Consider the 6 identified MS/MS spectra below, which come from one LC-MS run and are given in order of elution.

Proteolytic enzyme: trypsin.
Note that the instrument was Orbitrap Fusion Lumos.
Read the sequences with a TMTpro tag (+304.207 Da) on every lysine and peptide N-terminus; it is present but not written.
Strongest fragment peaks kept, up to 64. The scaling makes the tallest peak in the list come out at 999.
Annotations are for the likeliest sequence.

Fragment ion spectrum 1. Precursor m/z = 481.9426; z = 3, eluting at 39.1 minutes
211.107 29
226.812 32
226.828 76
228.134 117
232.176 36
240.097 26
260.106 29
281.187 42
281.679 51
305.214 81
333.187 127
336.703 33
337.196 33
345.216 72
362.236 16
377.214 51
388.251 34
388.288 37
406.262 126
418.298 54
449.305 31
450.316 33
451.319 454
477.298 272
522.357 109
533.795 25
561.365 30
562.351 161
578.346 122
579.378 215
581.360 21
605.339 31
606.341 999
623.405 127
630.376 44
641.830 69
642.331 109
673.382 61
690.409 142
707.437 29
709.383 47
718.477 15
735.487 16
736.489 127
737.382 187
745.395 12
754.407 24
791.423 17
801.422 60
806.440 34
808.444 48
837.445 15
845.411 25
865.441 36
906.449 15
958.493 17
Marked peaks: 451.319 -> y1 +K; 579.378 -> y2 +Q; 707.437 -> y3 +Q; 406.262 -> b1 +T; 477.298 -> b2 +A; 606.341 -> b3 +E; 737.382 -> b4 +M; 865.441 -> b5 +Q; 561.365 -> y2-H2O; 562.351 -> y2-NH3; 281.679 -> y2-NH3^2; 690.409 -> y3-NH3; 449.305 -> a2; 578.346 -> a3; 709.383 -> a4; 837.445 -> a5; 260.106 -> internal MQ; 305.214 -> intact tag
Candidate: TAEMQQK - 99%
Intensity explained: 62%
Precursor neutral mass: 1442.806 Da

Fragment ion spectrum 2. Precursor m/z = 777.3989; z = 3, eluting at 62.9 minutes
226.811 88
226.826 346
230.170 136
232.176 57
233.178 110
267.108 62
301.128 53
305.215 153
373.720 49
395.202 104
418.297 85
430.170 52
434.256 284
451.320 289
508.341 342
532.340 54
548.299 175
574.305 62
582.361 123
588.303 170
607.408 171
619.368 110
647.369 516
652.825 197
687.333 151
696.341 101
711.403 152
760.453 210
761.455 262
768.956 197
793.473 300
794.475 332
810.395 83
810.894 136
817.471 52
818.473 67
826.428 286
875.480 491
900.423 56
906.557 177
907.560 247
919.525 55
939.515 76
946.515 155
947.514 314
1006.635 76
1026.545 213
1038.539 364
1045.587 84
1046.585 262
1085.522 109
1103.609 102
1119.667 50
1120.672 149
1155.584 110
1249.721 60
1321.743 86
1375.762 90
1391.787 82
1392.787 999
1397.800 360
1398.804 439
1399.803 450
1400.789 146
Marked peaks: 451.320 -> y1 +K; 582.361 -> y2 +M; 711.403 -> y3 +E; 826.428 -> y4 +D; 939.515 -> y5 +I; 1026.545 -> y6 +S; 1155.584 -> y7 +E; 418.297 -> b1 +L; 532.340 -> b2 +N; 647.369 -> b3 +D; 875.480 -> b5 +VE; 1038.539 -> b6 +Y; 588.303 -> b7^2 +H; 652.825 -> b8^2 +E; 696.341 -> b9^2 +S; 810.395 -> b11^2 +ID; 687.333 -> b9-H2O^2; 619.368 -> a3; 430.170 -> internal EYH; 305.215 -> intact tag; 810.894 -> b11^2 isotope
Candidate: LNDVEYHESIDEMK - 99%
Intensity explained: 33%
Precursor neutral mass: 2329.175 Da
Probable second peptide in the scan: ENVLGEVGK, charge 2, m/z 776.96; its peaks: 508.341 -> y2; 548.299 -> b2; 607.408 -> y3; 760.453 -> b4; 793.473 -> y5; 817.471 -> b5; 906.557 -> y6; 946.515 -> b6; 1045.587 -> b7; 1119.667 -> y8

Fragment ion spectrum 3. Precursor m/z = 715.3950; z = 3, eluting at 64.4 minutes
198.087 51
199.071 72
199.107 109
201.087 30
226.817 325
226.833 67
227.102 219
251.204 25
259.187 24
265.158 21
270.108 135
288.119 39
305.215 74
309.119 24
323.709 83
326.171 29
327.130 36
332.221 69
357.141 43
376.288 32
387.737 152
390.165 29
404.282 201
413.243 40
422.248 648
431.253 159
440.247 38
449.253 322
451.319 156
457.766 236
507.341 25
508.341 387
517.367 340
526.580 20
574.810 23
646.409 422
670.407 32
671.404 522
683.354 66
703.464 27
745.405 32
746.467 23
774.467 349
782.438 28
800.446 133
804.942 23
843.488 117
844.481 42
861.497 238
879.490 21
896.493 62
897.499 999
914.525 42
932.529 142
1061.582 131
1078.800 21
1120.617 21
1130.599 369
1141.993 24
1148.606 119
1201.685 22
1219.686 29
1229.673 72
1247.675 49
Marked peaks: 451.319 -> y1 +K; 508.341 -> y2 +G; 671.404 -> y3 +Y; 800.446 -> y4 +E; 897.499 -> y5 +P; 449.253 -> y5^2; 404.282 -> b1 +V; 517.367 -> b2 +L; 646.409 -> b3 +E; 774.467 -> b4 +Q; 861.497 -> b5 +S; 932.529 -> b6 +A; 1061.582 -> b7 +E; 1148.606 -> b8 +S; 1247.675 -> b9 +V; 782.438 -> y4-H2O; 879.490 -> y5-H2O; 440.247 -> y5-H2O^2; 843.488 -> b5-H2O; 914.525 -> b6-H2O; 1130.599 -> b8-H2O; 1229.673 -> b9-H2O; 376.288 -> a1; 746.467 -> a4; 1120.617 -> a8; 1219.686 -> a9; 199.107 -> internal PE-CO; 201.087 -> internal AE; 227.102 -> internal PE; 270.108 -> internal SAE-H2O; 288.119 -> internal SAE; 326.171 -> internal VPE; 390.165 -> internal PEY; 305.215 -> intact tag
Candidate: VLEQSAESVPEYGK - 99%
Intensity explained: 71%
Precursor neutral mass: 2143.163 Da

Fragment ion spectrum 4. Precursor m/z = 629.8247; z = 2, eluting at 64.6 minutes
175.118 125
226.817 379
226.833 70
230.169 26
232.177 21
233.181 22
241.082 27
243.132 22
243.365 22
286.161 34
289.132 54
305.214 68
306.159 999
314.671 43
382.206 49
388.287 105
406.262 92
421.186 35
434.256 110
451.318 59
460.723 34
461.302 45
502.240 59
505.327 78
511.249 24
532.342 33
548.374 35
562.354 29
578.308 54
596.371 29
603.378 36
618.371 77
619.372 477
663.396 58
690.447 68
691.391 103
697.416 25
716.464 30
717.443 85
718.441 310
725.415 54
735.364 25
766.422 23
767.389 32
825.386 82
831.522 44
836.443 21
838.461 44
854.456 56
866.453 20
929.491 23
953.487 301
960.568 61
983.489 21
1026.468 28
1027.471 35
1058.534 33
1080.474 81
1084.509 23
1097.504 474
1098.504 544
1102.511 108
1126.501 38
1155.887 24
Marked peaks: 175.118 -> y1 +R; 306.159 -> y2 +M; 421.186 -> y3 +D; 825.386 -> y7; 434.256 -> b1 +E; 578.308 -> b3 +SG; 691.391 -> b4 +L; 838.461 -> b5 +F; 953.487 -> b6 +D; 289.132 -> y2-NH3; 406.262 -> a1; 663.396 -> a4; 305.214 -> intact tag
Candidate: ESGLFDMR - 99%
Intensity explained: 34%
Precursor neutral mass: 1257.635 Da
Probable second peptide in the scan: TVNVIEYKEEG, charge 3, m/z 630.36; its peaks: 505.327 -> b2; 619.372 -> b3; 718.441 -> b4; 766.422 -> y4; 831.522 -> b5; 929.491 -> y5; 960.568 -> b6; 1058.534 -> y6

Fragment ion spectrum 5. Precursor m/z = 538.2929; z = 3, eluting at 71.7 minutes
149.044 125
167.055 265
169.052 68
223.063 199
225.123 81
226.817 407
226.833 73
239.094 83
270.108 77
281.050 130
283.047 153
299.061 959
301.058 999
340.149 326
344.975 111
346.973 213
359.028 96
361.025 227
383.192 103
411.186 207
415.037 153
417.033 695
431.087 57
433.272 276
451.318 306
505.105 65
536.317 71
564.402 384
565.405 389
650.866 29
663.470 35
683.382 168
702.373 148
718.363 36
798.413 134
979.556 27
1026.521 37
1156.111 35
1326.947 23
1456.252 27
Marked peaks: 536.317 -> y4; 683.382 -> y5 +F; 798.413 -> y6 +D; 1026.521 -> y8 +DI; 433.272 -> b1 +Q; 702.373 -> b4 +PGD
Candidate: QPGDIDFYVVR - 90%
Intensity explained: 10%
Precursor neutral mass: 1611.857 Da

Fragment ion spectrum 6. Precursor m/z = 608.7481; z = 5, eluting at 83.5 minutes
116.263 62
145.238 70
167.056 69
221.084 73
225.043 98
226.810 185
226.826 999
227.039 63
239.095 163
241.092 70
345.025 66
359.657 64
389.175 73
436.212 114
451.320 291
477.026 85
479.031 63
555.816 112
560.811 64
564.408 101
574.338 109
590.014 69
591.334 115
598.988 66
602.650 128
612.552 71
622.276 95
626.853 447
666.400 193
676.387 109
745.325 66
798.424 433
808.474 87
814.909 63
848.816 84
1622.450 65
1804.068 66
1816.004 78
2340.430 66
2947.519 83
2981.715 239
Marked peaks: 574.338 -> y7^2; 666.400 -> y9^2 +LA; 555.816 -> b4^2; 591.334 -> b5^2 +A; 626.853 -> b6^2 +A; 676.387 -> b7^2 +V; 798.424 -> b9^2 +ED
Candidate: KEEDAAVEDLLAEVSQPKR - 90%
Intensity explained: 27%
Precursor neutral mass: 3038.704 Da